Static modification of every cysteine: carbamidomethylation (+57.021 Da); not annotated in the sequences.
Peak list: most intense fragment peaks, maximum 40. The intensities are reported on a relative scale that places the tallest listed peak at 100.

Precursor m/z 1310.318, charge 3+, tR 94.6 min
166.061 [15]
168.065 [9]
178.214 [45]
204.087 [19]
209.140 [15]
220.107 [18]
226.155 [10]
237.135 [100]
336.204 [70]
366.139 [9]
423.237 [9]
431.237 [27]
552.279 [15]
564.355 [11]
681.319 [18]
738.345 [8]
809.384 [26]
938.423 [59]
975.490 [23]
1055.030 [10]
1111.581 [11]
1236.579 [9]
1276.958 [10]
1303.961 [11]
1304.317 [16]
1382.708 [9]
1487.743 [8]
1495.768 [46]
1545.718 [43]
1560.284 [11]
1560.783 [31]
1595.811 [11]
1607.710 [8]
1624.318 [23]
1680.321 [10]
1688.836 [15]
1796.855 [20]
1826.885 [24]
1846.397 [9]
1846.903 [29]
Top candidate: VHVSEEGAEPEAMLQVLGPKPALPAGTEDTAKEDAANR as its M+1 isotope
Match probability: 0.90
Share of listed intensity explained: 84% | Stretches of unproven order: P10-E11, A12-Q15, G18-K20, P21-L23, P24-D29, T30-D34, A35-R38
Ions assigned: a2 209.14 | internal PK 226.16 | b2 237.14 | b3 336.20 | b4 423.24 | y4 431.24 | b5 552.28 | b6 681.32 | b7 738.35 | b8 809.38 | b9 938.42 | y9 975.49 | y21²⁺ 1055.03 | y22²⁺ 1111.58 | y37³⁺ 1276.96 | parent-H2O³⁺ 1303.96 | parent-NH3³⁺ 1304.32 | y27²⁺ 1382.71 | y29²⁺ 1495.77 | y15 1545.72 | y30²⁺ 1560.28 | y30²⁺ M+1 1560.78 | y31²⁺ 1595.81 | b15 1607.71 | y32²⁺ 1624.32 | y33-NH3²⁺ 1680.32 | y33²⁺ 1688.84 | y35²⁺ 1796.86 | y18 1826.89 | y36²⁺ 1846.40 | y36²⁺ M+1 1846.90

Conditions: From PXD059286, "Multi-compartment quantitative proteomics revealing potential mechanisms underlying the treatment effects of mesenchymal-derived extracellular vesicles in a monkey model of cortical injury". Species sampled: Macaca mulatta. Sample details: material: depleted plasma; health: cortical injury of primary motor cortex; time: 14 days after injury (before second infusion). enzyme=trypsin. Fragmentation was carried out by HCD, with Orbitrap Fusion Lumos as the instrument.